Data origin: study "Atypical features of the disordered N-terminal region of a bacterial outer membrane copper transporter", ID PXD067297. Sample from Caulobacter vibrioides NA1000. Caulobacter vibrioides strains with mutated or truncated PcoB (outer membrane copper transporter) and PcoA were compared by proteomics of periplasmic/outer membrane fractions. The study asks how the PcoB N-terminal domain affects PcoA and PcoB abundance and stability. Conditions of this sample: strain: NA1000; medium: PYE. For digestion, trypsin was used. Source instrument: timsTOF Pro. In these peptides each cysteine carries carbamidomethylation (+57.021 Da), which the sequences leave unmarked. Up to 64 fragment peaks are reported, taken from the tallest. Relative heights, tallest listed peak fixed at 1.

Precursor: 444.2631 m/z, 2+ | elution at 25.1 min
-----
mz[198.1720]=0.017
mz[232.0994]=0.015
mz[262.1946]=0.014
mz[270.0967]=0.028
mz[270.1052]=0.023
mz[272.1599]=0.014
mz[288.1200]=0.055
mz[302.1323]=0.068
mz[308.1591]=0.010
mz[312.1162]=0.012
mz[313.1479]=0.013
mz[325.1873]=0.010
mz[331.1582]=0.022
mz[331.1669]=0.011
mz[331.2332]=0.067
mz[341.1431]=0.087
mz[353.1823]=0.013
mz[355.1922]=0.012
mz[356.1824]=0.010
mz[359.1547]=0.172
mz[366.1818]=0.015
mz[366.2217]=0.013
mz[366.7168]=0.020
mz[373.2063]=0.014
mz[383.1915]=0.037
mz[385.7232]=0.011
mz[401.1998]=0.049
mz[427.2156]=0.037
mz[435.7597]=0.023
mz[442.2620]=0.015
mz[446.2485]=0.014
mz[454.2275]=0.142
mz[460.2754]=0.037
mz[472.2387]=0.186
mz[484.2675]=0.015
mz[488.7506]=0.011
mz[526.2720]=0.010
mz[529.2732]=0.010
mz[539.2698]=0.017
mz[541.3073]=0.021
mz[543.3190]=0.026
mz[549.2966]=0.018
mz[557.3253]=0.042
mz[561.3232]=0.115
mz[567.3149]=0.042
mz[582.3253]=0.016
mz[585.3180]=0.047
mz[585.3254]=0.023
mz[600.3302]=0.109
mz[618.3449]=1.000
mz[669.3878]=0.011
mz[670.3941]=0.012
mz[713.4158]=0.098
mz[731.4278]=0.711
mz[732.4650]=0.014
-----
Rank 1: GVLGTEAIK
Chance of being right: 0.99
Chemical formula: C39H70N10O13 | Theoretical neutral mass: 886.5124 Da | Error: -0.8 ppm | Matched intensity: 69% | Cleavages seen: 5 of 8 | From protein: Glutathione peroxidase (CCNA_01804, A0A0H3C8V1) | Position in protein: 117-125 | Observed mass: 886.512 Da
Ions assigned:
272.1599,y5-H2O^2
288.1200,int GTE
302.1323,int TEA
331.2332,y3
359.1547,int GTEA
366.2217,y7^2
401.1998,int LGTE
442.2620,y4-H2O
460.2754,y4
561.3232,y5
600.3302,y6-H2O
618.3449,y6
713.4158,y7-H2O
731.4278,y7